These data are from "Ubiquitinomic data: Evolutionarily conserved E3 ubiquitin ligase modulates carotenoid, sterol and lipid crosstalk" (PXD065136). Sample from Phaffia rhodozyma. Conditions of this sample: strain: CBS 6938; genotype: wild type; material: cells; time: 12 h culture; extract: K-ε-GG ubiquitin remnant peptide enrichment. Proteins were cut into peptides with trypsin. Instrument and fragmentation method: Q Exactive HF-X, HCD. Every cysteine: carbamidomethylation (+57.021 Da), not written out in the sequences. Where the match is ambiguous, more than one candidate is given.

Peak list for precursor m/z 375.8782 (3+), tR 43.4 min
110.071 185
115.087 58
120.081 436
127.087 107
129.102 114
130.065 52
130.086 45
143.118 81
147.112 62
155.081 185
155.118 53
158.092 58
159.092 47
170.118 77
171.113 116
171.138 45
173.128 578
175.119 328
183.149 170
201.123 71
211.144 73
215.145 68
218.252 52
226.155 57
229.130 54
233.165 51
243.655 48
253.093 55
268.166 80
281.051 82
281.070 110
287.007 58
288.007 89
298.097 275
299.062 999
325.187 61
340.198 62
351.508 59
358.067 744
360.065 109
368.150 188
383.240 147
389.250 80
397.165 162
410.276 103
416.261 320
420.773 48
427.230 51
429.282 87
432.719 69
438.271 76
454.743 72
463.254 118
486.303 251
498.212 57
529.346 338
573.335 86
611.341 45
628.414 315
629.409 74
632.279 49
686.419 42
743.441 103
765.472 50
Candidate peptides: {"TVCHVLGLAR": "99%"}
Calculated mass: 1124.6124 Da
Precursor mass error: +0.3 ppm
Share of listed intensity explained: 32%
Bonds covered: 6 of 9
Protein match: DNA polymerase epsilon catalytic subunit (A0A0F7SGV6)
Residues: 2095-2104
Species: Phaffia rhodozyma
Order not fixed by the main ion series: T1-V2, G7-A9
Peak assignments: 110.07: H immonium | 158.09: y1-NH3 | 173.13: a2 | 175.12: y1 | 201.12: b2 | 229.13: y2-NH3 | 383.24: y7^2 | 397.17: int(VCH) | 416.26: y4 | 454.74: y8-NH3^2 | 463.25: y8^2 | 498.21: b4 | 529.35: y5 | 628.41: y6 | 765.47: y7